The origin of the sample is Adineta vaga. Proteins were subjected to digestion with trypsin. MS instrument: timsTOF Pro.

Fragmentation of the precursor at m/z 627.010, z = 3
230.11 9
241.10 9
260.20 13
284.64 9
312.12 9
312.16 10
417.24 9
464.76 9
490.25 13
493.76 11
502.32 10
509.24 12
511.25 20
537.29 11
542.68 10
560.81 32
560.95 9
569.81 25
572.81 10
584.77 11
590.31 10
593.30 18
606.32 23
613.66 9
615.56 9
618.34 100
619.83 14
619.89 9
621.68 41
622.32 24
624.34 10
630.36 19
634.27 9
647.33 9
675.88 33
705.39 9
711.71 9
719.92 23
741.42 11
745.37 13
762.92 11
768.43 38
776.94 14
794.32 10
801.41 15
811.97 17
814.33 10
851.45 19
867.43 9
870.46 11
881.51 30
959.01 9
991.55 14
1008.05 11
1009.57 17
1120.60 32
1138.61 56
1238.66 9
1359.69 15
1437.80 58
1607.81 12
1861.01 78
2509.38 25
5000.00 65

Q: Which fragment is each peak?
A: 260.20 -> y2 | 502.32 -> y4 | 768.43 -> y6 | 881.51 -> y7 | 1009.57 -> y8 | 1138.61 -> y9 | 569.81 -> y9^2 | 675.88 -> y11^2 | 1437.80 -> y12 | 741.42 -> b7 | 870.46 -> b8 | 991.55 -> y8-H2O | 1120.60 -> y9-H2O | 560.81 -> y9-H2O^2 | 312.12 -> b3-NH3 | 511.25 -> b5-H2O | 624.34 -> b6-H2O | 1359.69 -> b12-H2O | 801.41 -> b14-H2O^2 | 230.11 -> a2

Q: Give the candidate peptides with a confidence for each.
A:
1) QEALSLVEQIHELELK, probability 99%

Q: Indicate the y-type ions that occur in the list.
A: y2, y4, y6, y7, y8, y9, y11 and y12.

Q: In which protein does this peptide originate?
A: Intraflagellar transport protein 74-like protein (EDS130_LOCUS4037, A0A813RS61, Adineta ricciae), residues 257 to 272 (shared; other genes: 1).

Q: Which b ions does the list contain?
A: b7 and b8.

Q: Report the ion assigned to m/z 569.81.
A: Peak at m/z 569.81, assigned y9^2: the last 9 residues (EQIHELELK), charge 2+.